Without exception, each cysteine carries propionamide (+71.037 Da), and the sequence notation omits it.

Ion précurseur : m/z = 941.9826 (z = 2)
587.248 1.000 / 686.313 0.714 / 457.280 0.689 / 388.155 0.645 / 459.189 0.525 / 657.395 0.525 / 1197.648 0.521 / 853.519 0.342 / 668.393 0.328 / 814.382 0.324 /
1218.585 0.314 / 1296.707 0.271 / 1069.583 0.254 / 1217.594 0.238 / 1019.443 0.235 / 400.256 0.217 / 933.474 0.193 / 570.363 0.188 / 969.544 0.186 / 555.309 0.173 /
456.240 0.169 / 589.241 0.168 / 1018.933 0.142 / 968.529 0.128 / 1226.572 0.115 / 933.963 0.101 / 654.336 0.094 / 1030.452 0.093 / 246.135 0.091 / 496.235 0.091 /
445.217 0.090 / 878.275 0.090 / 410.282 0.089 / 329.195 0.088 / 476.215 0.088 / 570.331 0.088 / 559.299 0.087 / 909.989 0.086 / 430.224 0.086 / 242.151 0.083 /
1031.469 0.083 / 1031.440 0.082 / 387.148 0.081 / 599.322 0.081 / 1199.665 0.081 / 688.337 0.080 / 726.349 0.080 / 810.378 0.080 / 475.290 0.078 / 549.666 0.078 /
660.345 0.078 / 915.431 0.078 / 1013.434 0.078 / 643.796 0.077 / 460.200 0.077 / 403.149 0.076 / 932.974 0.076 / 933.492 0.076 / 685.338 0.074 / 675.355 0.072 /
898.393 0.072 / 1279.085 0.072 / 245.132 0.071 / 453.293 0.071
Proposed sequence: (fo)-MLDAQVQTDPVSIGPVGK
Confidence: highly likely, 90%
Elemental formula: C81H135N21O28S
Monoisotopic mass: 1881.9506 Da
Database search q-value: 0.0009
From protein: Breast carcinoma-amplified sequence 1 (BCAS1, O75363)
Taxon: Homo sapiens
Precursor neutral mass: 1881.951 Da
Order not shown by the fragments: M1-D3, P10-V11, P15-K18
Ions assigned: a2 (245.13) | b3 (388.16) | y4 (400.26) | y5 (457.28) | b4 (459.19) | y6 (570.36) | b5 (587.25) | y12++ (599.32) | y7 (657.40) | b6 (686.31) | b7 (814.38) | y9 (853.52) | b8-NH3 (898.39) | b8 (915.43) | precursor-H2O++ (932.97) | precursor-NH3++ (933.47) | y10 (968.53) | b9-NH3 (1013.43) | b9 (1030.45) | y11 (1069.58) | y12 (1197.65) | b11 (1226.57) | y13 (1296.71)

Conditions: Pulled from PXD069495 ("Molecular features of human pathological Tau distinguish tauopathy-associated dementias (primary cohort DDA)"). The sample comes from Homo sapiens. Proteins were digested with trypsin. Acquired on timsTOF Pro.